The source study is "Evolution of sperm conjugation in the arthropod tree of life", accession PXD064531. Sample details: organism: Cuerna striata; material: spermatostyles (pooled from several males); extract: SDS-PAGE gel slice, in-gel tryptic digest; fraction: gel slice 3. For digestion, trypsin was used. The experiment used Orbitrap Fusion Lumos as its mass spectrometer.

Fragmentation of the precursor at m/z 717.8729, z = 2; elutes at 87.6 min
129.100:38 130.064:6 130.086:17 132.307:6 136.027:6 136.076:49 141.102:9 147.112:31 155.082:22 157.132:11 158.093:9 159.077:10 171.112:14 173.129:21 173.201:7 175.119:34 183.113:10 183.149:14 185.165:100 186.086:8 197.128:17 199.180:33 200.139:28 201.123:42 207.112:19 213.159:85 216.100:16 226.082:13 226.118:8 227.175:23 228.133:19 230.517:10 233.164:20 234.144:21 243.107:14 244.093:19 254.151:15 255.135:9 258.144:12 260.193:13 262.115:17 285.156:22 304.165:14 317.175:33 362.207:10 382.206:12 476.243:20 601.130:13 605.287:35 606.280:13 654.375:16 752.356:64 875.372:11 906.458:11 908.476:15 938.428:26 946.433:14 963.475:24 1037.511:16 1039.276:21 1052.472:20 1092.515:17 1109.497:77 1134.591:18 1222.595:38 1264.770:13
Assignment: VLIGNWFENQSK
Confidence in the match: 0.99
Not ruled out: none found
Modified residues: none; Chemical formula: C66H99N17O19; Calculated monoisotopic mass: 1433.7303 Da; Explained intensity: 42%; Backbone bonds with an ion: 10 of 11; Measured neutral mass: 1433.731 Da; Residues the ladder does not order: V1-L2
Ions assigned: 129.100 (y1-H2O) | 130.086 (y1-NH3) | 147.112 (y1) | 185.165 (a2) | 213.159 (b2) | 234.144 (y2) | 285.156 (int IGN) | 362.207 (y3) | 476.243 (y4) | 605.287 (y5) | 752.356 (y6) | 938.428 (y7) | 1052.472 (y8) | 1109.497 (y9) | 1222.595 (y10)